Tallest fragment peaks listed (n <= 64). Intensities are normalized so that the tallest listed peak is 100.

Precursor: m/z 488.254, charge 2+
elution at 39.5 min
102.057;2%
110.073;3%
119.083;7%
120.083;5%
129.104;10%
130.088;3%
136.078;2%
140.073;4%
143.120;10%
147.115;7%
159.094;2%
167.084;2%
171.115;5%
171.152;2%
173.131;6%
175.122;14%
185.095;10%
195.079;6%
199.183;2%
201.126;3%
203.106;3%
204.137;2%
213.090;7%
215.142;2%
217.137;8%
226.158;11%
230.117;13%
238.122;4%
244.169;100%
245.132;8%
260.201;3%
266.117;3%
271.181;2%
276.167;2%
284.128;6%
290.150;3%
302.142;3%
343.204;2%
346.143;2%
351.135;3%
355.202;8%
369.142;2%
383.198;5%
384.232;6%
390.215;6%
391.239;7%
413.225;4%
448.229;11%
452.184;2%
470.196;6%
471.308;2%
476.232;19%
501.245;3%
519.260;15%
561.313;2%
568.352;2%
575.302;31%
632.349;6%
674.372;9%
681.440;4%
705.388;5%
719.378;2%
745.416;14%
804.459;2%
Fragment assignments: 575.302 [y_4]; 476.232 [y_3]; 745.416 [y_6]; 175.122 [y_1]; 674.372 [y_5]; 213.090 [b_2-H2O]; 284.128 [b_3-H2O]; 383.198 [b_4-H2O]; 290.150 [y_2]; 203.106 [a_2]; 302.142 [b_3]; 102.057 [a_1]; 159.094 [imm(W)]
Best match: ETAVVWDR
ID confidence: 99%
Theoretical neutral mass: 974.4821 Da | Explained intensity: 26% | Backbone bonds with an ion: 6 of 7 | From protein: Glycerol kinase (glpK, A0A1D2L3N7) | Location: 84-91 | Observed mass: 974.493 Da | Residues the ladder does not order: E1-T2

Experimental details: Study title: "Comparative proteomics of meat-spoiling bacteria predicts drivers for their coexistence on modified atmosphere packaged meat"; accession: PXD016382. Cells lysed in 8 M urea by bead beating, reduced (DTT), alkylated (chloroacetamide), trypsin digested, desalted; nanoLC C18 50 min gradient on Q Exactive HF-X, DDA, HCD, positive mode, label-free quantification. Protein digestion was performed with trypsin. Fragmentation: HCD; instrument: Q Exactive HF-X.